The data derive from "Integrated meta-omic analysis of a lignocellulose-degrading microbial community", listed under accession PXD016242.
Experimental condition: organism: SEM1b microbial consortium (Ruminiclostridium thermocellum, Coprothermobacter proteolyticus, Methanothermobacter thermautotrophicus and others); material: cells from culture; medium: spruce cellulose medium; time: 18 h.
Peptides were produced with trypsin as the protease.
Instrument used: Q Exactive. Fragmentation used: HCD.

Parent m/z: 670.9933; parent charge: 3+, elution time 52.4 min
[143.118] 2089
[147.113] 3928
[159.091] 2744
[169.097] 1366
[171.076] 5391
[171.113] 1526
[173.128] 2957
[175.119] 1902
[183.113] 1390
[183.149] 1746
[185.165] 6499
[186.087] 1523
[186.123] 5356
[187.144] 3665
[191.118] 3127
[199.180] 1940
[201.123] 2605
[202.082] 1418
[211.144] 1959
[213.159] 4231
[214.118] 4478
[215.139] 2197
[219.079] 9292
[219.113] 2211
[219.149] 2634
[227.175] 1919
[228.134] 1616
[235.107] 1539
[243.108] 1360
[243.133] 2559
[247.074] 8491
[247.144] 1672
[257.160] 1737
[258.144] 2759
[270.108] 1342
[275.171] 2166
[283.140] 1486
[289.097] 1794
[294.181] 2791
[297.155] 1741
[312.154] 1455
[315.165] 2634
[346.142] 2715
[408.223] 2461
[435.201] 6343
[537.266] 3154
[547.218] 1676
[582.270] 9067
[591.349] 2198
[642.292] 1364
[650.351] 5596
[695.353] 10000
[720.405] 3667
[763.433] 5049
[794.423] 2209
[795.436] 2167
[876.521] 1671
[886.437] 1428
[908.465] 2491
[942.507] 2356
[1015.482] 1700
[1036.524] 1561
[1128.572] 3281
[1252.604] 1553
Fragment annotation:
| m/z | ion |
|---|---|
| 147.113 | y1 +K |
| 275.171 | y2 +Q |
| 435.201 | y3 +C[Carbamidomethyl] |
| 582.270 | y4 +F |
| 695.353 | y5 +L |
| 794.423 | y6 +V |
| 908.465 | y7 +N |
| 1036.524 | y9 +GA |
| 1252.604 | y11 +DT |
| 247.074 | b2 +DM |
| 346.142 | b3 +V |
| 547.218 | b5 +NS |
| 257.160 | y2-H2O |
| 258.144 | y2-NH3 |
| 642.292 | b6-H2O |
| 219.079 | a2 |
| 243.108 | internal-GAN |
| 297.155 | internal-NSI-H2O |
| 315.165 | internal-NSI |
Putative IDs:
1) DMVNSIVDTGANVLFC[Carbamidomethyl]QK 99%
Modifications: carbamidomethylation on C16
Explained intensity: 38%
Bonds covered: 12 of 17
Taxon: Methanothermobacter thermautotrophicus
Residues the ladder does not order: D1-M2, N4-S5, I6-V7, D8-T9, G10-A11